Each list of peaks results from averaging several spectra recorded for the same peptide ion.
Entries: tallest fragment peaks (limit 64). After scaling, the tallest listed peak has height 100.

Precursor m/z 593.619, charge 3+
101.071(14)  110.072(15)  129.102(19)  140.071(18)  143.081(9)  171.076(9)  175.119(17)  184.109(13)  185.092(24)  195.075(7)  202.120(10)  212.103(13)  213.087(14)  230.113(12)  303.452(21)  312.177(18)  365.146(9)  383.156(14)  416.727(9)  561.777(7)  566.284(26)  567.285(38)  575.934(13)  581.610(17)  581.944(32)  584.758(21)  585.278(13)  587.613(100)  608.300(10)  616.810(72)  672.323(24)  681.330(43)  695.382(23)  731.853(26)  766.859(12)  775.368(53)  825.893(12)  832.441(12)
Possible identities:
1) QTSTETGNQHKYQTR (0.99)
Mods: none
Molecular formula: C72H115N25O28
Explained intensity: 68%
Protein: TraT complement resistance protein (traT, P13979)
Residues: 199-213
Taxon: Escherichia coli
Fragment ions:
101.071(14)[a1]  110.072(15)[imm H]  129.102(19)[?]  140.071(18)[?]  143.081(9)[?]  171.076(9)[?]  175.119(17)[y1]  184.109(13)[?]  185.092(24)[?]  195.075(7)[?]  202.120(10)[a2]  212.103(13)[b2-H2O]  213.087(14)[b2-NH3]  230.113(12)[b2]  303.452(21)[?]  312.177(18)[?]  365.146(9)[?]  383.156(14)[?]  416.727(9)[y6++]  561.777(7)[?]  566.284(26)[y9++]  567.285(38)[y4]  575.934(13)[?]  581.610(17)[?]  581.944(32)[?]  584.758(21)[?]  585.278(13)[?]  587.613(100)[parent-H2O+++]  608.300(10)[y10-NH3++]  616.810(72)[y10++]  672.323(24)[y11-H2O++]  681.330(43)[y11++]  695.382(23)[y5]  731.853(26)[y12++]  766.859(12)[y13-NH3++]  775.368(53)[y13++]  825.893(12)[y14++]  832.441(12)[y6]

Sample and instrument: The sample was taken from Escherichia coli. How were the ions fragmented? By HCD.